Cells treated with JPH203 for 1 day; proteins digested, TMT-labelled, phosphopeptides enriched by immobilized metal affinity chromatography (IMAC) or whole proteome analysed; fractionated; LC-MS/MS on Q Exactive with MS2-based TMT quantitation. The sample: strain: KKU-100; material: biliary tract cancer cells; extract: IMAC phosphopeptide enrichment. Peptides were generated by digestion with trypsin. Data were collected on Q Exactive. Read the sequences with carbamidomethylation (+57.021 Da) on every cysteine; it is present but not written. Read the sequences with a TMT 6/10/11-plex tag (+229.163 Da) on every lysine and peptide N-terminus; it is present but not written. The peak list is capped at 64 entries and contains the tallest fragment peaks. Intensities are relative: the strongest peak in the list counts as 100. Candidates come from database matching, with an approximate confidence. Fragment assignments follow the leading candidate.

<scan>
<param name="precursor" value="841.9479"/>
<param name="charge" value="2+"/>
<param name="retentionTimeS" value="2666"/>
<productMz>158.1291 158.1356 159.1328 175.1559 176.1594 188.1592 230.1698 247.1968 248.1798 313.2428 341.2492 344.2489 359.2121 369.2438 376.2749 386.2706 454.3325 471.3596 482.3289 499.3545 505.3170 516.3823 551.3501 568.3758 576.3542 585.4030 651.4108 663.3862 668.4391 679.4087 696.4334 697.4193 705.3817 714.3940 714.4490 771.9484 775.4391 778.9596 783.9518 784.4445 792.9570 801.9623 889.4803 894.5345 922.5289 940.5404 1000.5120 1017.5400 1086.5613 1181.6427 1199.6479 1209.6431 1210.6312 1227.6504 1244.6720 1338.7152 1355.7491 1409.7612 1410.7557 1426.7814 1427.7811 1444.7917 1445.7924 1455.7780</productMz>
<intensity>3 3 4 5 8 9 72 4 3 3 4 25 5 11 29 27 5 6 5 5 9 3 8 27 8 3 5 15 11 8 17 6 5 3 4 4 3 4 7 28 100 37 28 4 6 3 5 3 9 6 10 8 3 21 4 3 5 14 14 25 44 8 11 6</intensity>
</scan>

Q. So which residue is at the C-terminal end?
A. Lysine, i.e. K.

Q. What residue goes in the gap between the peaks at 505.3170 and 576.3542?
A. The difference is 71.0372, which corresponds to alanine (A), residue mass 71.0371.

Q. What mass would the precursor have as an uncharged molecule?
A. The m/z less the proton mass (1.00728), all multiplied by 2, is 1681.881 Da.

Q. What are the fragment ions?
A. y1 = 376.2749, y2 = 505.3170, y3 = 576.3542, y4 = 663.3862, y6 = 889.4803, y7 = 1017.5400, b1 = 386.2706, b2 = 499.3545, y7-NH3 = 1000.5120, y8-H3PO4 = 1086.5613, y9-H3PO4 = 1199.6479, b2-NH3 = 482.3289, b3-H3PO4 = 568.3758, b4-H3PO4 = 696.4334, b6-H3PO4 = 922.5289, b9-H3PO4 = 1209.6431, a2 = 471.3596, precursor-H3PO4²⁺ = 792.9570, whole tag = 230.1698

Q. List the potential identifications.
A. RLS(+79.97)QPESAEK
Confidence in the match: 0.99

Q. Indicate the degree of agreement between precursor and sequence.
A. The calculated m/z is 841.9476, so the error is +0.4 ppm.